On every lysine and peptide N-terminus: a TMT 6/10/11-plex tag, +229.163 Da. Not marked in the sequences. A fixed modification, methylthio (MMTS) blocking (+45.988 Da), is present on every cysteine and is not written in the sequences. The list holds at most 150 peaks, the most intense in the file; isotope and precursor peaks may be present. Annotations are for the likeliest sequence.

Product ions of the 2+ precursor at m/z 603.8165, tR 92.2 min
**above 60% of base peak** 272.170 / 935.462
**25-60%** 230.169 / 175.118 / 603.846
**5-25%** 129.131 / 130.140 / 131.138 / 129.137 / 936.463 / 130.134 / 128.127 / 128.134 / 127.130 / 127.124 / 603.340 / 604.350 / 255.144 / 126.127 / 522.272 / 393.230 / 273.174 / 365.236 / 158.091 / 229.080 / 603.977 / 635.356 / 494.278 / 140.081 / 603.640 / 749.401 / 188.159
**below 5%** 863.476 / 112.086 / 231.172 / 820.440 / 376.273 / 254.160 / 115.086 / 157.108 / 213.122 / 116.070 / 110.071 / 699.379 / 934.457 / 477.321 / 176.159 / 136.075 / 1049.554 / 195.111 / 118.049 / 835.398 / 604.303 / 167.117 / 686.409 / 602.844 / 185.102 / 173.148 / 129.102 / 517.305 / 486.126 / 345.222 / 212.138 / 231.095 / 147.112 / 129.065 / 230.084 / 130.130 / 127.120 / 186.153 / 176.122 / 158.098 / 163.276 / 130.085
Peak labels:
175.118,y1
272.170,y2
393.230,b1
522.272,b2
635.356,b3
749.401,b4
820.440,b5
935.462,b6
157.108,y1-H2O
158.091,y1-NH3
254.160,y2-H2O
255.144,y2-NH3
365.236,a1
494.278,a2
112.086,immonium R-NH3
136.075,immonium Y
230.169,cleaved tag
126.127,tag reporter
127.120,tag reporter
127.124,tag reporter
127.130,tag reporter
128.127,tag reporter
128.134,tag reporter
129.131,tag reporter
129.137,tag reporter
130.130,tag reporter
130.134,tag reporter
130.140,tag reporter
131.138,tag reporter
176.122,y1 13C
231.172,cleaved tag 13C
273.174,y2 13C
936.463,b6 13C
Peptide call: YEINADPR
P(correct): 0.99
Modifications: only the fixed ones
Mass error: -4.9 ppm
Explained intensity: 80%
Backbone bonds with an ion: 7 of 7
Neutral mass: 1205.618 Da
Order not shown by the fragments: none

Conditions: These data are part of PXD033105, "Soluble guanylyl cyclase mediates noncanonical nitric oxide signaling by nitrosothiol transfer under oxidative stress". The study's record names Mus musculus and Rattus norvegicus. Enzyme used for proteolysis: trypsin. Tandem mass spectra were obtained on Q Exactive HF.